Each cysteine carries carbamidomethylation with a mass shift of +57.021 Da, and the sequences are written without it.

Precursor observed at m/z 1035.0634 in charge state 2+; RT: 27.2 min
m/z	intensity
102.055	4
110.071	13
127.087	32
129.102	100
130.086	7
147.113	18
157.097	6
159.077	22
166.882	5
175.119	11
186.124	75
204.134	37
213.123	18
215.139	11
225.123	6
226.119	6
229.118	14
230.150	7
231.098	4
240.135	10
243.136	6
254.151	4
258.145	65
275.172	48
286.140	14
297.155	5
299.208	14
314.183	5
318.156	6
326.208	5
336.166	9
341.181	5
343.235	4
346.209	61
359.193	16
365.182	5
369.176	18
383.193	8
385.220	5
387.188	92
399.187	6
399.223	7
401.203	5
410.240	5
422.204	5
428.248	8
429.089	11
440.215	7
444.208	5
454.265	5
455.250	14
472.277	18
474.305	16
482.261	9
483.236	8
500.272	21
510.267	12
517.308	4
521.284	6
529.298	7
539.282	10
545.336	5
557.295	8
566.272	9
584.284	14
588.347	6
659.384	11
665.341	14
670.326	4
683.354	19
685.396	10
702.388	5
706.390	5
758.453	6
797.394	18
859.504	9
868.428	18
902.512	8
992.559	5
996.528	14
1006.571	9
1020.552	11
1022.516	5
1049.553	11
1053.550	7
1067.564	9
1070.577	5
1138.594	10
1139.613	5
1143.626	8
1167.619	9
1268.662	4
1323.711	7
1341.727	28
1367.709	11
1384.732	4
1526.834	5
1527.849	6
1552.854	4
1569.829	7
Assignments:
102.055 imm. E
110.071 imm. H
129.102 y1-H2O
130.086 y1-NH3
147.113 y1
157.097 GV internal
159.077 b2
186.124 y2-H2O
204.134 y2
215.139 EL-CO internal
225.123 EL-H2O internal
229.118 VE internal
230.150 a3
240.135 b3-H2O
243.136 EL internal
258.145 b3
275.172 y3
286.140 GVE internal
314.183 NAK internal
318.156 PTH-H2O internal
336.166 PTH internal
346.209 y4
359.193 a4
369.176 b4-H2O
385.220 NAKA internal
387.188 b4
399.223 GVEL internal
472.277 a5
474.305 y5
482.261 b5-H2O
483.236 PTHF internal
500.272 b5
529.298 a6
539.282 b6-H2O
545.336 y6
557.295 b6
584.284 PTHFT internal
659.384 y7
683.354 PTHFTV internal
758.453 y8
859.504 y9
1006.571 y10
1143.626 y11
1323.711 y13-H2O
1341.727 y13
Sequence: TGVELGK[+43.0058]PTHFTVNAKAAGK, probability 90% or TGVELGKPTHFTVNAK[+43.0058]AAGK, probability 10%
Localization is not certain.
Chemical formula: C91H149N27O28 | Theoretical neutral mass: 2068.1065 Da | Intensity explained: 66% | Organism: Homo sapiens | Observed mass: 2068.112 Da | Residues whose order the peaks leave open: T1-G2, P8-T9

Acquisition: Organism(s): Homo sapiens. Sample conditions: clinical group: histologically normal; time: adult; material: platelets; extract: SDS-PAGE gel protein fractionation; method: gel fractionation, LTQ Orbitrap Velos; fraction: 37. The peptides result from digestion with trypsin. Fragmented by HCD.